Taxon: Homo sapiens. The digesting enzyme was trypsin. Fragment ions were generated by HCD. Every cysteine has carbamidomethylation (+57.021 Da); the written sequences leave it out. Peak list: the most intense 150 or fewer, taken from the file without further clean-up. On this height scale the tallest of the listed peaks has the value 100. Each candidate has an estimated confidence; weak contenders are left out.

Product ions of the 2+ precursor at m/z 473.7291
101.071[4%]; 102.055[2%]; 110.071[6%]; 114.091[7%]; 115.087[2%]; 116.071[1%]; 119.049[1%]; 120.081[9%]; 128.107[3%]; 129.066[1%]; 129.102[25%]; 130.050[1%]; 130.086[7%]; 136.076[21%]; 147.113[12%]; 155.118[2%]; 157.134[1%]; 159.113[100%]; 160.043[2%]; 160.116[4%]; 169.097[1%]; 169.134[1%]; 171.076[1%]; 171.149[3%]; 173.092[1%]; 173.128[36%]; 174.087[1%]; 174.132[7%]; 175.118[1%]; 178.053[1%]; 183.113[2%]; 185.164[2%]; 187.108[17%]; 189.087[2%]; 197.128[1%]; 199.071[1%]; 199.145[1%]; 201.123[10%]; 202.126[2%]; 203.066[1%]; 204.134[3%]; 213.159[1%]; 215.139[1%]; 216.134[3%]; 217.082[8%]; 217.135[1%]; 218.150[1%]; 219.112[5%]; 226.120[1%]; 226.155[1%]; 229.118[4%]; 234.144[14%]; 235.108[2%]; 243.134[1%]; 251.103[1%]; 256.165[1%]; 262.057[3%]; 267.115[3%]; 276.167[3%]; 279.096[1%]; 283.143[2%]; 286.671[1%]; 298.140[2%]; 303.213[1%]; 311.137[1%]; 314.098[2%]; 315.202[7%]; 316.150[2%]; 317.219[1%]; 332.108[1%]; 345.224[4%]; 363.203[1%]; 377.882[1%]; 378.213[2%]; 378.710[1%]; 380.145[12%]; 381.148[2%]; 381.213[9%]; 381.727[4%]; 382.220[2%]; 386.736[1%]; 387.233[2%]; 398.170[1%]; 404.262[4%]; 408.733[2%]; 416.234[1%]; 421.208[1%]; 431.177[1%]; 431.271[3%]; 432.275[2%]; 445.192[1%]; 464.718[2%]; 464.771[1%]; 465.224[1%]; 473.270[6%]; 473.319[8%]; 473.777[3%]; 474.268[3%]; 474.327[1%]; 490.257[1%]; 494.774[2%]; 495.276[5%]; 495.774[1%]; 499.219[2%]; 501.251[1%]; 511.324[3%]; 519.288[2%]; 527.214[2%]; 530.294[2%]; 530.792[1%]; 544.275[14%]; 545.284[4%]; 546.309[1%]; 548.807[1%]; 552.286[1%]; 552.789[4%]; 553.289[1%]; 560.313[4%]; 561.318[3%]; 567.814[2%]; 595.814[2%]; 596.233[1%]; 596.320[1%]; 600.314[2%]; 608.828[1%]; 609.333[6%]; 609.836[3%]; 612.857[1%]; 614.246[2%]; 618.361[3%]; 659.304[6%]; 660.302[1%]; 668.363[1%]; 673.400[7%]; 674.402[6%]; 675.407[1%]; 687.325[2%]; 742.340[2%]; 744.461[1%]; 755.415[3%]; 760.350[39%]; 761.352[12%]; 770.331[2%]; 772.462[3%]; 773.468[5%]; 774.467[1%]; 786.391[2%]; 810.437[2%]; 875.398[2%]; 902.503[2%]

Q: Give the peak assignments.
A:
imm F: 120.08
y1-H2O: 129.10
y1-NH3: 130.09
imm Y: 136.08
y1: 147.11
a2: 159.11
a2 iso1: 160.12
b2-H2O: 169.10
int VT-CO: 173.13
int VT-CO iso1: 174.13
int VT-H2O: 183.11
b2: 187.11
int TD-CO: 189.09
int TD-H2O: 199.07
int VT: 201.12
int VT iso1: 202.13
y2-H2O: 216.13
int TD: 217.08
y2: 234.14
int FS: 235.11
int DY-CO: 251.10
int DY: 279.10
int YF-CO: 283.14
int VTD-H2O: 298.14
int YF: 311.14
int VTD: 316.15
y3-H2O: 363.20
int TDY: 380.15
int TDY iso1: 381.15
y3: 381.21
y3 iso1: 382.22
int YFS: 398.17
y7-H2O 2+: 421.21
int TDYF: 527.21
y4: 544.28
y5: 659.30
y5 iso1: 660.30
y6-H2O: 742.34
y6: 760.35
y6 iso1: 761.35

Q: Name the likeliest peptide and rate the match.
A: SVTDYFSK
Probability correct: 99%

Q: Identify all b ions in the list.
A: b2.